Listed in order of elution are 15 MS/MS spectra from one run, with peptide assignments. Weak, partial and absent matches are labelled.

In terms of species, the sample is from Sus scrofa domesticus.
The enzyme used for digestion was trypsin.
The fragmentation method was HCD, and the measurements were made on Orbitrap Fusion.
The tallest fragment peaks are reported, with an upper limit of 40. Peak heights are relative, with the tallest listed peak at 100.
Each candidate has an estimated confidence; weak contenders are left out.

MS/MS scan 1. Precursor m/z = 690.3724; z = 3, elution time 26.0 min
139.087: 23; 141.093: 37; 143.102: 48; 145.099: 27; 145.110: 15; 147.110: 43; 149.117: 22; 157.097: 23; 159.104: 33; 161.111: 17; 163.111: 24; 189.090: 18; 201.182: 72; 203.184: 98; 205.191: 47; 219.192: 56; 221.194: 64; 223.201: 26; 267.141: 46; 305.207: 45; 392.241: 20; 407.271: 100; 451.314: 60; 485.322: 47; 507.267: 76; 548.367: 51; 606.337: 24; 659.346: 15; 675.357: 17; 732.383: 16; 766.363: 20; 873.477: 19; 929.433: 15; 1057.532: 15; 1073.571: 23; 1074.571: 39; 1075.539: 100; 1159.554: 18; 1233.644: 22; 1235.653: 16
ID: (itraq8)-SAAQAAAQTNSNAAGK(itraq8)
Match probability: 55%
Other contenders: (itraq8)-ARSESPGRMDEPK(itraq8) as its M+1 isotope, probability 15%
Different peptides fit this precursor.
What each peak is, assuming the first:
392.241,b1
451.314,y1

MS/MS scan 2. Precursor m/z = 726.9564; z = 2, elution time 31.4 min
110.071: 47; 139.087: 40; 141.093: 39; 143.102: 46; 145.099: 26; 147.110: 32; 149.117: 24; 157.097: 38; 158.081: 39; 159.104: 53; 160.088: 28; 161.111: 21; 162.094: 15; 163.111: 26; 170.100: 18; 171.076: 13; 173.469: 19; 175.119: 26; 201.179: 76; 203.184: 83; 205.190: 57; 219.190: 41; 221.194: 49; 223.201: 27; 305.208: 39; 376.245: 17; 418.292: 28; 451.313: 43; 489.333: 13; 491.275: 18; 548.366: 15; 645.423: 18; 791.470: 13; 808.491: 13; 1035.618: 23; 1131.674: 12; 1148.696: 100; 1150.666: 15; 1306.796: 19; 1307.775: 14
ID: (itraq8)-LAYRPPK(itraq8)
Match probability: 90%
What each peak is:
305.208,intact tag
418.292,b1
451.313,y1
489.333,b2
548.366,y2
645.423,y3
791.470,b4-NH3
808.491,b4
1035.618,y6

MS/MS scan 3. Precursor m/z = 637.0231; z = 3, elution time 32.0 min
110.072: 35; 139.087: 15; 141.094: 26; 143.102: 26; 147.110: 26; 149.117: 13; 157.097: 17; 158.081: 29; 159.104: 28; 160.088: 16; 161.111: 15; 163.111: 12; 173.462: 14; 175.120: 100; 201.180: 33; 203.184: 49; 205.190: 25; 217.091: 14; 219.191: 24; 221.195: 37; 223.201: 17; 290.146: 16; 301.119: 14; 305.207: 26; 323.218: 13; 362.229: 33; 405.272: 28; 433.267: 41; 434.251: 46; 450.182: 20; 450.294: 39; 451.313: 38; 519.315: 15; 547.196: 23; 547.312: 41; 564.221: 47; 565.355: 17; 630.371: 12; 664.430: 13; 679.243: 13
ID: (itraq8)-EPVVYDTHVNK(itraq8)
Match probability: 99%
What each peak is:
110.072,immonium H
434.251,b1
451.313,y1
565.355,y2
630.371,b3
664.430,y3

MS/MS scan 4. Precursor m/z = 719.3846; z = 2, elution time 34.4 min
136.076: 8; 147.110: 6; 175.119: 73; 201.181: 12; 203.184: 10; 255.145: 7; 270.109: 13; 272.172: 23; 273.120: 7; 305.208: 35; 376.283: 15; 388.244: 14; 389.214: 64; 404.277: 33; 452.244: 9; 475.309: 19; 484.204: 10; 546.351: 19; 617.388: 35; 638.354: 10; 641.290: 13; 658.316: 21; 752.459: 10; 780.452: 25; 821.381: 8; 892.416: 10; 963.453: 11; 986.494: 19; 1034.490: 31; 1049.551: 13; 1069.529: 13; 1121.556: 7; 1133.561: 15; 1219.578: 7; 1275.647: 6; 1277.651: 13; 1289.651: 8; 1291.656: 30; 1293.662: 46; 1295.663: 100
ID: (itraq8)-VAAAYPGDVDR
Match probability: 99%
What each peak is:
136.076,immonium Y
175.119,y1
270.109,internal-PGD
273.120,y2-NH3
376.283,a1
389.214,y3
404.277,b1
484.204,internal-PGDVD
546.351,b3
617.388,b4
641.290,y6-NH3
658.316,y6
752.459,a5
780.452,b5
821.381,y7
892.416,y8
963.453,y9
1034.490,y10
1049.551,b8

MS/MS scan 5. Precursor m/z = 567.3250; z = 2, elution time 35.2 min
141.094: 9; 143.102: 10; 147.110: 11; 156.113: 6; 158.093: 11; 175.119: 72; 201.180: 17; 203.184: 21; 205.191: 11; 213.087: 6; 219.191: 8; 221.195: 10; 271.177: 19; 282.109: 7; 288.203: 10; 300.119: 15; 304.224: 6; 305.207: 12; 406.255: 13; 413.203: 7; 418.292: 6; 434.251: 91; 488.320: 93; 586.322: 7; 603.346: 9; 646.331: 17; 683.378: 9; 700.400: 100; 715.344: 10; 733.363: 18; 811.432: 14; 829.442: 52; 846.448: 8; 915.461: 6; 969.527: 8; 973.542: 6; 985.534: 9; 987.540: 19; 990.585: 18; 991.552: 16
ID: (itraq8)-EPDSILR
Match probability: 99%
What each peak is:
158.093,y1-NH3
175.119,y1
213.087,internal-PD
271.177,y2-NH3
282.109,internal-PDS-H2O
288.203,y2
300.119,internal-PDS
413.203,internal-PDSI
434.251,b1
488.320,y4
586.322,y5-NH3
603.346,y5
646.331,b3
683.378,y6-NH3
700.400,y6
733.363,b4
846.448,b5

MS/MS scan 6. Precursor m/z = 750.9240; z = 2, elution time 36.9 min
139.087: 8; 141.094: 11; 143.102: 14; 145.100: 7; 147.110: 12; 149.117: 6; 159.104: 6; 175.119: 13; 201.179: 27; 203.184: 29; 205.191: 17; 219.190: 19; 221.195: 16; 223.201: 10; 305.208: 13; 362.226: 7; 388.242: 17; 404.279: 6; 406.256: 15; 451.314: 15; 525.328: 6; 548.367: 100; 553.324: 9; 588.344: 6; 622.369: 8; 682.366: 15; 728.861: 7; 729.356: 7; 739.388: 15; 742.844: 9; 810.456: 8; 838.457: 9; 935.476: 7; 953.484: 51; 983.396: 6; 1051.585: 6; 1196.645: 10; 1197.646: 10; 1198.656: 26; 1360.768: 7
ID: (itraq8)-TFEGVDPK(itraq8)
Match probability: 99%
What each peak is:
305.208,intact tag
406.256,b1
451.314,y1
525.328,a2
548.367,y2
553.324,b2
682.366,b3
739.388,b4
810.456,a5
838.457,b5
935.476,b6-H2O
953.484,b6

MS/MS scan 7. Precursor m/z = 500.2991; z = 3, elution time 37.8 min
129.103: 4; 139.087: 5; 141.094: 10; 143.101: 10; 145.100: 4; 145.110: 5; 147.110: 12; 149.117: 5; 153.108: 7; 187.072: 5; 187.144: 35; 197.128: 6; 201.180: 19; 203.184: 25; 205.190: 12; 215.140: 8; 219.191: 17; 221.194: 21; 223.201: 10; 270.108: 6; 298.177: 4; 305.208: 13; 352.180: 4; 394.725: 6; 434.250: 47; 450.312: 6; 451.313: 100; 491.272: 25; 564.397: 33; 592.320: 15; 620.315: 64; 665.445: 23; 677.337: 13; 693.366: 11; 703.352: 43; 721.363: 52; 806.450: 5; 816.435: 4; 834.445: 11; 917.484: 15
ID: (itraq8)-EGETLTLK(itraq8)
Match probability: 99%
What each peak is:
187.072,internal-GE
305.208,intact tag
434.250,b1
451.313,y1
491.272,b2
564.397,y2
592.320,a3
620.315,b3
665.445,y3
693.366,a4
703.352,b4-H2O
721.363,b4
806.450,a5
816.435,b5-H2O
834.445,b5
917.484,b6-H2O

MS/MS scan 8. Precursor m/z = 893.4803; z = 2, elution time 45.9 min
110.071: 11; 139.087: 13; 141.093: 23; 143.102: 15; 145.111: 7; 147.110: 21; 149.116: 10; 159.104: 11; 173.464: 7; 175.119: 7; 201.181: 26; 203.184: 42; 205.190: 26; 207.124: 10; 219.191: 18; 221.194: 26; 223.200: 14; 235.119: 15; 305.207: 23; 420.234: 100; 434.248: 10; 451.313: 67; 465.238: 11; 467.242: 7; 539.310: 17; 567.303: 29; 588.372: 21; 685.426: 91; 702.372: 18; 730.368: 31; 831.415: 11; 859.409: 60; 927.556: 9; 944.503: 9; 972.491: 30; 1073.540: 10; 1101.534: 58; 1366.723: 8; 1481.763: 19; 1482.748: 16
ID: (itraq8)-DFYELEPHK(itraq8)
Match probability: 99%
What each peak is:
110.071,immonium H
207.124,internal-PH-CO
235.119,internal-PH
420.234,b1
451.313,y1
539.310,a2
567.303,b2
588.372,y2
685.426,y3
702.372,a3
730.368,b3
831.415,a4
859.409,b4
927.556,y5
944.503,a5
972.491,b5
1073.540,a6
1101.534,b6
1366.723,y8

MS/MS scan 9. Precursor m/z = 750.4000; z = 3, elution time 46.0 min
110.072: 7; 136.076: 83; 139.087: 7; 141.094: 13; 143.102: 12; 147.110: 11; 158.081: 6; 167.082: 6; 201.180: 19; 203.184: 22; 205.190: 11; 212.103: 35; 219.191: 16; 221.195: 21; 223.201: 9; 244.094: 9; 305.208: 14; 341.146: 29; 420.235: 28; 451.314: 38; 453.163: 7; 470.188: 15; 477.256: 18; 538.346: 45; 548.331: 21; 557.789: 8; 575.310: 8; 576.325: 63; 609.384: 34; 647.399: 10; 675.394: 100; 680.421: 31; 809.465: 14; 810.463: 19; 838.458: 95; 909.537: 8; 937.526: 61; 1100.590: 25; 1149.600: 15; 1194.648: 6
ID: (itraq8)-DGVVYVYPNEEAASK(itraq8)
Match probability: 99%
What each peak is:
136.076,immonium Y
212.103,internal-PN
244.094,internal-NE
305.208,intact tag
341.146,internal-PNE
420.235,b1
451.314,y1
470.188,internal-PNEE
477.256,b2
538.346,y2
548.331,a3
575.310,y8^2
576.325,b3
609.384,y3
647.399,a4
675.394,b4
680.421,y4
809.465,y5
810.463,a5
838.458,b5
937.526,b6
1100.590,b7
1149.600,y8

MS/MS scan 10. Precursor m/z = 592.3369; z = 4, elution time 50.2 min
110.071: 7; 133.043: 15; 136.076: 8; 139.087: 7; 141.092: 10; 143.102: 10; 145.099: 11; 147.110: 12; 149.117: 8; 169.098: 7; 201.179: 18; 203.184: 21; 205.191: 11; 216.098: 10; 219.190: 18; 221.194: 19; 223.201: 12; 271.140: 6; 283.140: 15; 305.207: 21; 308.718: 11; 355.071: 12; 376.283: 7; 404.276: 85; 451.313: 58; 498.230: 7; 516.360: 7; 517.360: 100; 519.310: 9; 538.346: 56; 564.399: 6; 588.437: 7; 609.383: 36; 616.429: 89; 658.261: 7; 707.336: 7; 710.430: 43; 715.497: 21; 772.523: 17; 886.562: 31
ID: (itraq8)-VIVVGNPANTNC(cam)LTASK(itraq8)
Match probability: 99%
What each peak is:
133.043,immonium C(cam)
169.098,internal-PA
216.098,internal-NT
271.140,internal-VGN
283.140,internal-NPA
376.283,a1
404.276,b1
451.313,y1
498.230,internal-PANTN
517.360,b2
538.346,y2
588.437,a3
609.383,y3
616.429,b3
658.261,internal-PANTNC(cam)
710.430,y4
715.497,b4
772.523,b5
886.562,b6

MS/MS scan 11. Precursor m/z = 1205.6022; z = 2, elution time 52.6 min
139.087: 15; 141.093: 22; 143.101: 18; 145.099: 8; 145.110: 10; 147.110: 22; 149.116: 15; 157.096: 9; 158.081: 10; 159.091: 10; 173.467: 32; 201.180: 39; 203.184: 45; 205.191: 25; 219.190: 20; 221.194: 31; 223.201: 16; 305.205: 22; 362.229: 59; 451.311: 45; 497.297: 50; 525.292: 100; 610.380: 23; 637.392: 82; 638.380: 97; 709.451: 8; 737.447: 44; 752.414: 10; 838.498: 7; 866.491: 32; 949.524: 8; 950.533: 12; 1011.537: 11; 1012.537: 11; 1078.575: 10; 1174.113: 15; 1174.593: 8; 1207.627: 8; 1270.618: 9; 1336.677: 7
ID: (itraq8)-GYIVEM(ox)QEEGTTDWK(itraq8)
Match probability: 99%
What each peak is:
159.091,immonium W
362.229,b1
451.311,y1
497.297,a2
525.292,b2
610.380,a3
637.392,y2
638.380,b3
709.451,a4
737.447,b4
752.414,y3
866.491,b5
949.524,b6-CH4SO
1011.537,y6
1012.537,y6 iso1
1270.618,b8

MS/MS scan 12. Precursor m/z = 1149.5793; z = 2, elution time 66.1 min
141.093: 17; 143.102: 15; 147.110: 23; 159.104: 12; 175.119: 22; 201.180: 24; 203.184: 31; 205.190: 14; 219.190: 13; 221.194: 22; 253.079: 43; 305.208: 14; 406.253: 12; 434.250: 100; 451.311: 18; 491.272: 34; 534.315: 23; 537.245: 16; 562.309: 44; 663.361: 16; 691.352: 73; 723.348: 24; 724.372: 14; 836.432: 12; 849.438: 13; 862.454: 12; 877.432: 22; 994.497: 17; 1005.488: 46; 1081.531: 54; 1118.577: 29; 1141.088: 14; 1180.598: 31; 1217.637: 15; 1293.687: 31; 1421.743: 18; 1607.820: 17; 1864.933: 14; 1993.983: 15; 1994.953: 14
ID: (itraq8)-EGAEWQLVSSAISVTTC(cam)R
Match probability: 99%
What each peak is:
175.119,y1
406.253,a1
434.250,b1
491.272,b2
534.315,a3
537.245,y4
562.309,b3
663.361,a4
691.352,b4
723.348,y6
836.432,y7
849.438,a5
877.432,b5
994.497,y9
1005.488,b6
1081.531,y10
1118.577,b7
1141.088,precursor-NH3^2
1180.598,y11
1217.637,b8
1293.687,y12
1421.743,y13
1607.820,y14
1864.933,y17

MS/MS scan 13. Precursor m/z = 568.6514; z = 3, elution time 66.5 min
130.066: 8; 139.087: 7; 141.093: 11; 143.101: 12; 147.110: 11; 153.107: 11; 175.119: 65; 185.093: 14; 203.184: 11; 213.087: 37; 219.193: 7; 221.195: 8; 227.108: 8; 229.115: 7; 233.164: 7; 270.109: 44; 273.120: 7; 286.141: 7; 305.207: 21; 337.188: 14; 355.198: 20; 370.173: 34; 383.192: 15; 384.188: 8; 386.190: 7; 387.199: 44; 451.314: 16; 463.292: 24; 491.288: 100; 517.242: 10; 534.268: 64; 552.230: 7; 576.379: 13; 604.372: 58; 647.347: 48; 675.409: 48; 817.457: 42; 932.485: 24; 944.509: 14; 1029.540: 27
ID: (itraq8)-WLAPDGLIFPDR
Match probability: 99%
What each peak is:
175.119,y1
185.093,internal-PD-CO
213.087,internal-PD
270.109,internal-PDG
273.120,y2-NH3
286.141,internal-DGL
370.173,y3-NH3
383.192,internal-PDGL
387.199,y3
463.292,a1
491.288,b1
517.242,y4-NH3
534.268,y4
576.379,a2
604.372,b2
647.347,y5
675.409,b3
817.457,y7
932.485,y8
944.509,b6
1029.540,y9

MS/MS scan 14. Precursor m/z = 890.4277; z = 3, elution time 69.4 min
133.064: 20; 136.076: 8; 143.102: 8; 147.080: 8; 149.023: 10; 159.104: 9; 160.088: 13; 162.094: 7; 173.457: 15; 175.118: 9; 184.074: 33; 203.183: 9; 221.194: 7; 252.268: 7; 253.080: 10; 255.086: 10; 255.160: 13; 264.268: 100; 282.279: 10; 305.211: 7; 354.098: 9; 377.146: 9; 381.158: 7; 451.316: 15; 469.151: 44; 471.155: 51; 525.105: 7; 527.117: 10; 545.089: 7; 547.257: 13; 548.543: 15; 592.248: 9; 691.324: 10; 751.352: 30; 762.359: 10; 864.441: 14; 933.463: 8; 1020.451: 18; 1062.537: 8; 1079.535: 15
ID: (itraq8)-MEADLSQLQTEVEEAVQEC(cam)R
Match probability: 90%
What each peak is:
175.118,y1
305.211,intact tag
592.248,y4
691.324,y5
751.352,b4
762.359,y6
864.441,b5
933.463,b6-H2O
1020.451,y8
1079.535,b7

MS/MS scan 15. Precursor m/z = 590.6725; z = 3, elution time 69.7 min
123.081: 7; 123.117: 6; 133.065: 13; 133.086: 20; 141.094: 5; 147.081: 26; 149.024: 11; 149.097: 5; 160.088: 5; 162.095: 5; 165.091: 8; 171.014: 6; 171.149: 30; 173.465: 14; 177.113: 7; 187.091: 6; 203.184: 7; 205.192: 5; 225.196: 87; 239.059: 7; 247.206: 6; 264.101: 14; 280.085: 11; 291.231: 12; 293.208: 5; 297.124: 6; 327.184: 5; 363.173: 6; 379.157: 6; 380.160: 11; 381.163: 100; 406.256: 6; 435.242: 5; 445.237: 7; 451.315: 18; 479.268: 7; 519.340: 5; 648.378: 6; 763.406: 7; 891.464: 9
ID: (itraq8)-TLEDQLSEVK(itraq8)
Match probability: 90%
What each peak is:
406.256,b1
451.315,y1
519.340,b2
648.378,b3
763.406,b4
891.464,b5